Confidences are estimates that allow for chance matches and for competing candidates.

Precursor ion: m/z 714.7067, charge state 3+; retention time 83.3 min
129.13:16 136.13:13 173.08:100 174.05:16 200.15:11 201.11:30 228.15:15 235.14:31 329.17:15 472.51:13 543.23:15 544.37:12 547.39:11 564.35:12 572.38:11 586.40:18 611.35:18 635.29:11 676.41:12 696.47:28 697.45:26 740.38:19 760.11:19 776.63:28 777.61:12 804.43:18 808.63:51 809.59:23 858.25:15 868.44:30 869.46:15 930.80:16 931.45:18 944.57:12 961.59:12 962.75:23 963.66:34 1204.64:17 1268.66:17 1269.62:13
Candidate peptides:
- TVQVVPHITDAIQEW[+3.9949]VM[+15.9949]R [good, 85%]
- other [speculative, 15%]
Calculated monoisotopic mass: 2141.0939 Da | Precursor error: +2.0 ppm | Backbone bonds with an ion: 9 of 17 | Measured neutral mass: 2141.098 Da | Order not fixed by the main ion series: T1-V2, H7-I8, T9-I12, W15-R18
Fragment matches: 173.08 (a2), 808.63 (y13++), 201.11 (b2), 868.44 (y6), 962.75 (y16-H2O++), 760.11 (y12++), 740.38 (y5), 611.35 (y4), 1268.66 (y10), 858.25 (y14++), 329.17 (b3), 869.46 (y6 isotope), 1269.62 (y10 isotope), 635.29 (y10++), 572.38 (b11-H2O++ or y14+++)

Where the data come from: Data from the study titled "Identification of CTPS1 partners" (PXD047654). Source species: Homo sapiens. The sample: strain: HEK293T; material: cells; extract: GFP-Trap immunoprecipitate, on-bead tryptic digest. Cleavage enzyme: trypsin. Instrument and fragmentation method: Orbitrap Fusion, HCD. Low-resolution MS/MS; allow 0.5 m/z on fragment masses.